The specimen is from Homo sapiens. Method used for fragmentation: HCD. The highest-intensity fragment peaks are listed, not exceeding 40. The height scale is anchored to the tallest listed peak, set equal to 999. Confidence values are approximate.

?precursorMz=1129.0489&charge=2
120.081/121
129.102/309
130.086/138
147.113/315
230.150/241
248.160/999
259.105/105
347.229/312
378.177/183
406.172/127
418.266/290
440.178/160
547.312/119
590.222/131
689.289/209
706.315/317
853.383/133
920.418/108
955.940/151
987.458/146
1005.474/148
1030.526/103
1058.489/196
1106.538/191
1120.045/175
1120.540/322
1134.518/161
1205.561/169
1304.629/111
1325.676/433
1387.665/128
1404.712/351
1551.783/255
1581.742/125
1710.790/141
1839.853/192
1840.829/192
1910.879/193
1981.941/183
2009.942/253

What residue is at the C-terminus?
K, that is, lysine.

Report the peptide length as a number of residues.
It contains 21 residues.

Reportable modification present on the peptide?
None to report.

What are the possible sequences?
SGGGFSNVFPRPSYQEEAVTK, 99%

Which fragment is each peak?
y2: 248.160
y12: 1404.712
parent-17^2: 1120.540
b8: 706.315
y1: 147.113
y3: 347.229
y1-18: 129.102
y4: 418.266
y13: 1551.783
b19: 2009.942
y2-18: 230.150
b8-17: 689.289
b18: 1910.879
b11: 1106.538
a19: 1981.941
a5: 378.177
parent-18^2: 1120.045
b18^2: 955.940
b19^2: 1005.474
b16: 1710.790
y1-17: 130.086
b9: 853.383
b7-17: 590.222
b5: 406.172
b15: 1581.742
F immonium: 120.081
y5: 547.312
b17^2: 920.418
b4: 259.105

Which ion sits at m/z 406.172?
Peak at m/z 406.172, assigned b5: the first 5 residues (SGGGF), charge 1+.

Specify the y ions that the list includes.
y1, y2, y3, y4, y5, y12 and y13.